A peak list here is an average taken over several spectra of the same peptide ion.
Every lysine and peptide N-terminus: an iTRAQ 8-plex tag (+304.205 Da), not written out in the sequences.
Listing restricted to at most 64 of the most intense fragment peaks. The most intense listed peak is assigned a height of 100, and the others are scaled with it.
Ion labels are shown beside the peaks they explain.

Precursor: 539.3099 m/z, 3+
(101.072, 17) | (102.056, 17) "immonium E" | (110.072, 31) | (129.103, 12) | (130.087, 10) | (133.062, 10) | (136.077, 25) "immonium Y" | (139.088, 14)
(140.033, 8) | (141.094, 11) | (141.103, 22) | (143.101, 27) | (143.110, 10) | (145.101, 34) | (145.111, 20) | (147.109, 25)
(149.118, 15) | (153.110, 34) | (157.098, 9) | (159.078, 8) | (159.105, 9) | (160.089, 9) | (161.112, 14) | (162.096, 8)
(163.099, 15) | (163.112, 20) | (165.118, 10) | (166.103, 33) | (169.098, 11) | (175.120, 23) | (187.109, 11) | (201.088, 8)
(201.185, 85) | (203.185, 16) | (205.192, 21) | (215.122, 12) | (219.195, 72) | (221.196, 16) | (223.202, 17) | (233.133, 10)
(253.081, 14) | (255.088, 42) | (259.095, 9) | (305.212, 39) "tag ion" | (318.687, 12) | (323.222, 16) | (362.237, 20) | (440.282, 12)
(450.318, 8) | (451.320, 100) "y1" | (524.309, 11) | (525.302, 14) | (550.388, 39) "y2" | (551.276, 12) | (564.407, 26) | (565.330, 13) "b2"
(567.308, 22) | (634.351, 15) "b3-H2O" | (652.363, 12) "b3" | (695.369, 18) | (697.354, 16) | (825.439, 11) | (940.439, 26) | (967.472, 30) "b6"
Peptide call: PYSAEDVVK
Assignment confidence: firm, 99%
Mods: only the fixed ones
Molecular formula: C59[13C]14H118N16[15N]2O22
Calculated monoisotopic mass: 1614.9078 Da
Backbone bonds with an ion: 5 of 8
Species: Escherichia coli

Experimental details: Biological source: Escherichia coli. The data were collected using HCD fragmentation.